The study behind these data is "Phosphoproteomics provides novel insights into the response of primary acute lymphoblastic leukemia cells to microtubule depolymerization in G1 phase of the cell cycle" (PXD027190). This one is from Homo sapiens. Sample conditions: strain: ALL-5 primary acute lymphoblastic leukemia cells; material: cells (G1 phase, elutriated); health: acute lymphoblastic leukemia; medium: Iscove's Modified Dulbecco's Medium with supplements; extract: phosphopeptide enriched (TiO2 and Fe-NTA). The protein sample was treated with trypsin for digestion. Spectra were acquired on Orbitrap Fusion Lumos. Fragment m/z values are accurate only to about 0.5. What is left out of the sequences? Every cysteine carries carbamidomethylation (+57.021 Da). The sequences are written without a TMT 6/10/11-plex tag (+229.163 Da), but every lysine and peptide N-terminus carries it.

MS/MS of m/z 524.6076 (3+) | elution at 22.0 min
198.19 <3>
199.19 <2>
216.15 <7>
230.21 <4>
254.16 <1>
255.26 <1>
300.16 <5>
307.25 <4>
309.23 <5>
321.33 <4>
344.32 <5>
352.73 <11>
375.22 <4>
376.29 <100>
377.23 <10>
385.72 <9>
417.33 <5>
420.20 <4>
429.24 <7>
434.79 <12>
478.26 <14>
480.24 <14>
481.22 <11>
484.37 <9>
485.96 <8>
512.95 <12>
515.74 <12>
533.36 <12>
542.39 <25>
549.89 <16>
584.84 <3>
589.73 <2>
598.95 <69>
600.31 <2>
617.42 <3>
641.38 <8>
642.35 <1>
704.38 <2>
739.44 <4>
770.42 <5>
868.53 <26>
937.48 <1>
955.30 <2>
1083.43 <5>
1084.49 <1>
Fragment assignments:
ion	m/z
y1	376.29
b8^2	598.95
b5	868.53
b7^2 or b3-H3PO4	542.39
b8-H3PO4^2	549.89
b6^2	478.26
b7-H2O^2	533.36
b5^2	434.79
y4^2	352.73
y1 13C	377.23
b5-H3PO4^2	385.72
b4-H3PO4	641.38
b6-H3PO4^2	429.24
b7	1083.43
y3^2	309.23
y5^2	417.33
b5-H3PO4	770.42
b4-H3PO4^2	321.33
b4	739.44
y3	617.42
y3-NH3	600.31
y4	704.38
b6	955.30
b4-H3PO4 13C	642.35
b7 13C	1084.49
Ranked matches: {"QDS[+79.9663]VESQLK": "99%"}
Modified residues: phosphorylation on S3
Chemical formula: C58[13C]8H113N14[15N]2O25P
Calculated monoisotopic mass: 1570.8009 Da
Intensity explained: 76%
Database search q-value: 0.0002
Source protein: EEIG family member 2 (EEIG2, Q5T8I3)
Organism: Homo sapiens
Observed mass: 1570.801 Da